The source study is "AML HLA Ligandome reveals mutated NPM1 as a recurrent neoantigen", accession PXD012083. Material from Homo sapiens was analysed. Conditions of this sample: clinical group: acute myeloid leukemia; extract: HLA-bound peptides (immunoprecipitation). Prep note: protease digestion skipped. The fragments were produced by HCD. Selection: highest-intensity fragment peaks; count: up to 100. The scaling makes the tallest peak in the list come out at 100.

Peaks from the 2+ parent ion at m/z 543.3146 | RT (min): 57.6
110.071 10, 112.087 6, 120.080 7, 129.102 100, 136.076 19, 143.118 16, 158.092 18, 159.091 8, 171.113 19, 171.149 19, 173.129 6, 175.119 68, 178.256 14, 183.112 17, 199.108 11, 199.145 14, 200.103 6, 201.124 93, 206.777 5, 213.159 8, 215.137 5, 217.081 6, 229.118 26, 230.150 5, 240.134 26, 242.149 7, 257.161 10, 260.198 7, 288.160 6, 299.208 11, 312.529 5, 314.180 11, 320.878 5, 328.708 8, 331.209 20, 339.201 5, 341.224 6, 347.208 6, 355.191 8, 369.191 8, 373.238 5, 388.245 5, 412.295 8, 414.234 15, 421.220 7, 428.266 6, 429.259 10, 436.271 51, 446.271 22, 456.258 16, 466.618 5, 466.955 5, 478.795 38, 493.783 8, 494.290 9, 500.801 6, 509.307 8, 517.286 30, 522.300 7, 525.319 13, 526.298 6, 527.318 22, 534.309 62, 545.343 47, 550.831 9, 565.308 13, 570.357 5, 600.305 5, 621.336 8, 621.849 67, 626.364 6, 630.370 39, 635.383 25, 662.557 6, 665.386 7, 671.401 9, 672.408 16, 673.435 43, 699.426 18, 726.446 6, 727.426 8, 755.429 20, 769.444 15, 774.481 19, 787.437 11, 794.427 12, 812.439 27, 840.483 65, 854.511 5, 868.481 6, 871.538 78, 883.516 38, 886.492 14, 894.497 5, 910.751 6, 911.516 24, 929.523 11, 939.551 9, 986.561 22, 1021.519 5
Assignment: EVARLWGVR, probability 99%
Mods: none
Monoisotopic mass: 1084.6142 Da
Precursor error: +0.4 ppm
Share of listed intensity explained: 39%
Cleavages seen: 7 of 8
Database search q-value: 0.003
From protein: ETS domain-containing transcription factor ERF (ERF, P50548)
Location: 62-70
Species: Homo sapiens
Precursor neutral mass: 1084.615 Da
Peak labels: imm. R-NH3 = 112.087 | y1-NH3 = 158.092 | imm. W = 159.091 | y1 = 175.119 | a2 = 201.124 | b2 = 229.118 | y2-NH3 = 257.161 | y3-NH3 = 314.180 | y3 = 331.209 | y7^2+ = 429.259 | b4 = 456.258 | y8^2+ = 478.795 | y4 = 517.286 | parent-H2O^2+ = 534.309 | y5 = 630.370 | a6 = 727.426 | b6 = 755.429 | y6-NH3 = 769.444 | b7-H2O = 794.427 | b7 = 812.439 | y7-NH3 = 840.483 | a8 = 883.516 | b8-NH3 = 894.497 | b8 = 911.516 | y8-NH3 = 939.551